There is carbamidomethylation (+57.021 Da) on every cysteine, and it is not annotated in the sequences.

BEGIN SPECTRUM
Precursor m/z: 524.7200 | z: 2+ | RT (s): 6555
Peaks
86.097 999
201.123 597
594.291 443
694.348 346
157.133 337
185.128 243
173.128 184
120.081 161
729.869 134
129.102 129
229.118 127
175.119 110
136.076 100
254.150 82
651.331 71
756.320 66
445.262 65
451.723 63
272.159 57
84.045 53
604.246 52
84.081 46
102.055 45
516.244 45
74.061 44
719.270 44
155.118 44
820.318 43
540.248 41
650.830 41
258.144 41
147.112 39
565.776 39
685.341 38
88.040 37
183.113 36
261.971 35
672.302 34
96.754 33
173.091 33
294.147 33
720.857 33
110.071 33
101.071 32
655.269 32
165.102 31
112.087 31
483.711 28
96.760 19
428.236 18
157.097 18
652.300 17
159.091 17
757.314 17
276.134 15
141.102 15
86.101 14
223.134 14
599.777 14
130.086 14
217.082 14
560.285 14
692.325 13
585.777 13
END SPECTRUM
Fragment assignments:
74.061  Imm-T
84.081  Imm-K-NH3
86.097  Imm-L/I
88.040  a1
129.102  y1-H2O
130.086  y1-NH3
136.076  Imm-Y
147.112  y1
201.123  a2
229.118  b2
294.147  y2
540.248  y4-CH4SO
604.246  y4
655.269  y5-CH4SO
719.270  y5
756.320  y6-CH4SO
820.318  y6
Top candidate: DLTDYM(+15.99)M(+15.99)K (99%)
Calculated mass: 1047.4253 Da; Precursor error: +0.2 ppm; Matched intensity: 43%; Backbone bonds with an ion: 5 of 7; Measured neutral mass: 1047.425 Da; Order not shown by the fragments: D1-L2, Y5-M6

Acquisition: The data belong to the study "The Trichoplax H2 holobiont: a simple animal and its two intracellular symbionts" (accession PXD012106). Taxonomy: Trichoplax sp. H2. Sample details: material: whole animals. enzyme=trypsin. Spectra were acquired by HCD fragmentation; the instrument was Q Exactive.